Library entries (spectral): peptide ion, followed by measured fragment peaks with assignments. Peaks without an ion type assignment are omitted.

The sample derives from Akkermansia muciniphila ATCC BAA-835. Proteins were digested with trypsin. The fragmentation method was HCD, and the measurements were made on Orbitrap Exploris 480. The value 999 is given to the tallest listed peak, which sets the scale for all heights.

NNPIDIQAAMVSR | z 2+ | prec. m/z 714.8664
175.119   69 = y1;
183.149   300 = internal PI-CO;
201.097   68 = a2;
211.144   97 = internal PI;
212.067   159 = b2-NH3;
229.093   275 = b2;
262.151   72 = y2;
309.119   97 = b3-NH3;
361.219   59 = y3;
422.203   48 = b4-NH3;
439.255   74 = internal PIDI;
492.261   98 = y4;
537.230   85 = b5-NH3;
554.254   57 = b5;
563.297   184 = y5;
567.314   47 = internal PIDIQ;
591.821   29 = y11-H2O 2+;
592.315   25 = y11-NH3 2+;
600.824   436 = y11 2+;
634.334   346 = y6;
638.354   26 = internal PIDIQA;
650.314   27 = b6-NH3;
706.353   63 = precursor-NH3 2+;
744.378   25 = y7-H2O;
745.368   52 = y7-NH3;
762.393   610 = y7;
795.399   25 = b7;
849.411   26 = b8-NH3;
875.477   396 = y8;
972.491   25 = y9-H2O;
973.480   46 = y9-NH3;
990.504   999 = y9;
1103.587   256 = y10;
1200.641   707 = y11
ID confidence: 99%

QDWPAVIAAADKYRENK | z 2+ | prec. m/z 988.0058
101.071   45 = a1;
129.102   43 = y1-H2O;
159.092   274 = imm W;
169.097   71 = internal PA;
226.082   70 = b2-H2O;
227.065   39 = b2-NH3;
244.093   375 = b2;
268.165   118 = internal PAV;
355.176   41 = internal WPA;
381.250   51 = internal PAVI;
402.176   60 = a3;
412.161   91 = b3-H2O;
413.147   62 = b3-NH3;
430.172   364 = b3;
452.285   38 = internal PAVIA;
454.246   41 = internal WPAV;
510.199   117 = b4-NH3;
527.220   42 = b4;
546.302   55 = y4;
581.236   193 = b5-NH3;
598.261   83 = b5;
669.335   58 = a6;
679.319   40 = b6-H2O;
680.305   114 = b6-NH3;
689.378   39 = y12 2+;
697.329   119 = b6;
764.912   66 = y14-NH3 2+;
773.423   500 = y14 2+;
810.414   53 = b7;
837.458   283 = y6;
857.954   85 = y15-NH3 2+;
866.464   455 = y15 2+;
866.964   584 = y15 2+ M+1;
914.958   50 = b16 2+;
952.486   137 = b9;
979.003   322 = precursor-H2O 2+;
979.496   999 = precursor-NH3 2+;
1023.524   178 = b10;
1094.559   259 = y9;
1165.595   490 = y10;
1261.659   44 = y11-NH3;
1278.680   489 = y11;
1377.748   130 = y12;
1448.790   88 = y13;
1545.839   394 = y14
ID confidence: 99%

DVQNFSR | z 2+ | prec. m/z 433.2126
101.071   130 = imm Q;
120.081   37 = imm F;
158.092   20 = y1-NH3;
175.119   125 = y1;
187.108   999 = a2;
215.102   129 = b2;
243.110   31 = internal QN;
245.125   27 = y2-NH3;
262.151   115 = y2;
317.159   182 = y5-H2O 2+;
326.163   23 = y5 2+;
343.161   22 = b3;
392.195   19 = y3-NH3;
409.219   166 = y3;
506.237   49 = y4-NH3;
523.262   466 = y4;
633.310   86 = y5-H2O;
634.295   315 = y5-NH3;
651.321   903 = y5
ID confidence: 99%

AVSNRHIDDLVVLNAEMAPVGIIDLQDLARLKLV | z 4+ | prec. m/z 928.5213
110.071   46 = imm H;
143.118   51 = a2;
186.087   63 = internal NA;
315.129   45 = internal NAE;
367.232   60 = internal PVGI;
504.746   540 = b9 2+;
561.289   999 = b10 2+;
610.823   937 = b11 2+;
660.357   636 = b12 2+;
716.899   173 = b13 2+;
773.919   134 = b14 2+;
778.432   47 = b7;
809.438   182 = b15 2+;
812.582   55 = y7;
865.459   85 = b16-NH3 2+;
873.962   143 = b16 2+;
882.046   411 = y16 2+;
893.462   83 = b8;
917.568   183 = y17 2+;
966.476   49 = b18-NH3 2+;
983.084   135 = y18 2+;
1008.491   61 = b9;
1047.588   199 = y19 2+;
1083.130   143 = y20 2+;
1121.575   76 = b10;
1131.623   57 = y21-NH3 2+;
1140.142   247 = y21 2+;
1168.742   74 = y10;
1196.679   130 = y22 2+;
1220.639   178 = b11;
1283.771   90 = y11;
1319.699   113 = b12;
1396.861   83 = y12;
1566.948   72 = y14;
1763.093   98 = y16
ID confidence: 99%

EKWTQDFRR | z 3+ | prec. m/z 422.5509
101.071   49 = imm Q;
102.055   42 = a1;
120.081   198 = imm F;
159.091   106 = imm W;
175.119   171 = y1;
239.648   435 = y3 2+;
240.136   142 = b2-H2O;
361.192   50 = y5 2+;
411.714   395 = y6 2+;
416.548   238 = precursor-H2O 3+;
426.213   34 = b3-H2O;
478.289   33 = y3;
495.748   64 = y7-H2O 2+;
496.239   72 = y7-NH3 2+;
504.754   999 = y7 2+;
568.798   42 = y8 2+;
770.347   32 = b6-H2O
ID confidence: 99%